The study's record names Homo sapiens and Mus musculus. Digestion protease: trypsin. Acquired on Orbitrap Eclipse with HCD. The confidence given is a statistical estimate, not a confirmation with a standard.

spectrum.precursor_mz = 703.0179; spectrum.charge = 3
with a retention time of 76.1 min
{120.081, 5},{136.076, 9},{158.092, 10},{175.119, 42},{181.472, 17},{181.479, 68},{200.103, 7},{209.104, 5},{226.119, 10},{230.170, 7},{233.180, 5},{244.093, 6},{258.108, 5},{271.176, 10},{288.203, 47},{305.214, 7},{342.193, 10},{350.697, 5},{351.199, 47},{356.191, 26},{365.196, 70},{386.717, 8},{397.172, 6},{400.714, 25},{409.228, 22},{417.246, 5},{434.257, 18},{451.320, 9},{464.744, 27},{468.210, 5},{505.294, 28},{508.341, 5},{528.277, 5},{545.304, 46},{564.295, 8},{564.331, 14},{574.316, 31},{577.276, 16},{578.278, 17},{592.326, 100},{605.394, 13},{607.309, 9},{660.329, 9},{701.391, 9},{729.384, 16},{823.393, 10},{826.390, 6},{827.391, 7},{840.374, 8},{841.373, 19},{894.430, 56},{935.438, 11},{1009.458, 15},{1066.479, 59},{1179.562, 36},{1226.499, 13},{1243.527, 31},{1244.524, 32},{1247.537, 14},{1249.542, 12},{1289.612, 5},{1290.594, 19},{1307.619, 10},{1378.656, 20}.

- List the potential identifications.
  [TMTpro]-Q[Deamidated]ASHAQLGDAYDQEIR 0.99

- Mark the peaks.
  Y immonium at 136.076; y1-NH3 at 158.092; y1 at 175.119; AQ internal at 200.103; HA internal at 209.104; DQ internal at 244.093; QE internal at 258.108; y2-NH3 at 271.176; y2 at 288.203; whole tag at 305.214; b4-H2O(2+) at 356.191; b4(2+) at 365.196; b5(2+) at 400.714; y3 at 417.246; b1 at 434.257; b6(2+) at 464.744; b2 at 505.294; y4-NH3 at 528.277; y4 at 545.304; a3 at 564.331; b3-H2O at 574.316; b3 at 592.326; b9(2+) at 607.309; y5 at 660.329; a4 at 701.391; b4 at 729.384; y6 at 823.393; y7 at 894.430; y8 at 1009.458; y9 at 1066.479; y10 at 1179.562; y11-H2O at 1289.612; y11-NH3 at 1290.594; y11 at 1307.619; y12 at 1378.656